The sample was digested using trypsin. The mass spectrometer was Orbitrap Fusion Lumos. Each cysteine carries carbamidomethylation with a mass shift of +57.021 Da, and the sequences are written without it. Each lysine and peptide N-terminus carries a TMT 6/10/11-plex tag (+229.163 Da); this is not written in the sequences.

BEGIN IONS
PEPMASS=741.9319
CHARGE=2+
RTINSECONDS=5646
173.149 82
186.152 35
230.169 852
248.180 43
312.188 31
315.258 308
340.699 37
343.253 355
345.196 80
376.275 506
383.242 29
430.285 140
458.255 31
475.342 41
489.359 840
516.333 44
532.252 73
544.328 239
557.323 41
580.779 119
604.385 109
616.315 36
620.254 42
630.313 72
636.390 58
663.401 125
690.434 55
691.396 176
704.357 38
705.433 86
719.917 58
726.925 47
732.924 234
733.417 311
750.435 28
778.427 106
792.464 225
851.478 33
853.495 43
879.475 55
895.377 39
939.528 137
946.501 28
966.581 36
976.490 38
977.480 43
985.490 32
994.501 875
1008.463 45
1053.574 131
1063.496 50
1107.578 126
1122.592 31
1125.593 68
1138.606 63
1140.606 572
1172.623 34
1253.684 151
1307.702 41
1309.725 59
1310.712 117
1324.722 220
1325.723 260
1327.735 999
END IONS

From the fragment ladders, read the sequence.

Charge 2+ and m/z 741.9319 put the neutral mass of the precursor at 1481.849 Da.

The y series is read from the C-terminus and starts from water plus a proton (19.018):
y1 376.275: +357.257 = K(+229.16)
y2 489.359: +113.084 = L/I
y3 604.385: +115.026 = D
y4 705.433: +101.048 = T
y5 792.464: +87.031 = S
y6 939.528: +147.064 = F
y7 1053.574: +114.046 = N
y8 1140.606: +87.032 = S
From the final y ion to the whole peptide (MH+): 342.25 = L/I with the terminal +229.16

b series read N-terminus first; origin at a proton (1.007):
b1 343.253: +342.246 = L/I with the terminal +229.16
b2 430.285: +87.032 = S
b3 544.328: +114.043 = N
b4 691.396: +147.068 = F
b5 778.427: +87.031 = S
b6 879.475: +101.048 = T
b7 994.501: +115.026 = D
b8 1107.578: +113.077 = L/I
From the final b ion to the whole peptide (MH+ minus water): 357.27 = K(+229.16)

It matches ISNFSTDIK, which is 1481.850 Da by calculation. The steps do not tell L from I, so the letters chosen there are not shown by the ladders.

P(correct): 0.99
Peak assignments: [(230.169, "tag ion"), (315.258, "a1"), (343.253, "b1"), (376.275, "y1"), (430.285, "b2"), (489.359, "y2"), (516.333, "a3"), (544.328, "b3"), (604.385, "y3"), (663.401, "a4"), (691.396, "b4"), (705.433, "y4"), (732.924, "prec-18^2"), (733.417, "prec-17^2"), (750.435, "a5"), (778.427, "b5"), (792.464, "y5"), (851.478, "a6"), (879.475, "b6"), (939.528, "y6"), (976.490, "b7-18"), (977.480, "b7-17"), (994.501, "b7"), (1053.574, "y7"), (1107.578, "b8"), (1122.592, "y8-18"), (1140.606, "y8")]